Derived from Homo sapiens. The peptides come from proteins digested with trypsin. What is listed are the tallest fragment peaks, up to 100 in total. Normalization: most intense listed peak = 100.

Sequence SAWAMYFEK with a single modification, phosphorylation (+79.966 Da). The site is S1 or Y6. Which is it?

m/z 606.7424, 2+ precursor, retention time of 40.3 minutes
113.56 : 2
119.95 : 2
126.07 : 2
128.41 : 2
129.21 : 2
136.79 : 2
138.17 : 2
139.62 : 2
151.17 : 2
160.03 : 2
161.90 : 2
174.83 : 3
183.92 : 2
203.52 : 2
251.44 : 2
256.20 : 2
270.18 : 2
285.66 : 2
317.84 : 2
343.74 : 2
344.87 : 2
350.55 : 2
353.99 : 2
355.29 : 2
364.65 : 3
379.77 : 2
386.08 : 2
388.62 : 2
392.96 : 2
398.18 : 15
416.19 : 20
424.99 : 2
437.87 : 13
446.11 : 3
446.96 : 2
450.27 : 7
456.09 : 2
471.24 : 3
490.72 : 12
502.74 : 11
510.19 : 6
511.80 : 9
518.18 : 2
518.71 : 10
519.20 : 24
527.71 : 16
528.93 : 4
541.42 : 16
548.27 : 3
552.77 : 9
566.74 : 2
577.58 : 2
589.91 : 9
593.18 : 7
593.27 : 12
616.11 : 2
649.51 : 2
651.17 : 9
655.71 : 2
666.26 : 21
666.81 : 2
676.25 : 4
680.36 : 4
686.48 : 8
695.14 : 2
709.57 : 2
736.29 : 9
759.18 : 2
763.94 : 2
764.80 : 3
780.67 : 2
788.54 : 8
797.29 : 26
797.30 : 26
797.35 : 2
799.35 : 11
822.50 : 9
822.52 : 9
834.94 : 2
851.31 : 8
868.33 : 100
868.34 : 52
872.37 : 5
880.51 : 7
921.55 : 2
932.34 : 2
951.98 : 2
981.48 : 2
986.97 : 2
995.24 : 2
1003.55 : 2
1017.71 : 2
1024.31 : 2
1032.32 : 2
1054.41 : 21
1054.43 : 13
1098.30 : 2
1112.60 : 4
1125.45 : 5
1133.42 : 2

Modification site Y6, peptide SAWAMY[Phospho]FEK. A modification at Y6 accounts for y4 at 666.26, y5 at 797.30 and y6 at 868.33, whereas one at S1 does not.

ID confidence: 99%
Peak annotations:
398.18 → b4-18
416.19 → b4
446.11 → internal AMY[Phospho]
518.71 → y7-18^2
519.20 → y7-17^2
527.71 → y7^2
666.26 → y4
797.30 → y5
851.31 → y6-17
868.33 → y6
1054.41 → y7
1125.45 → y8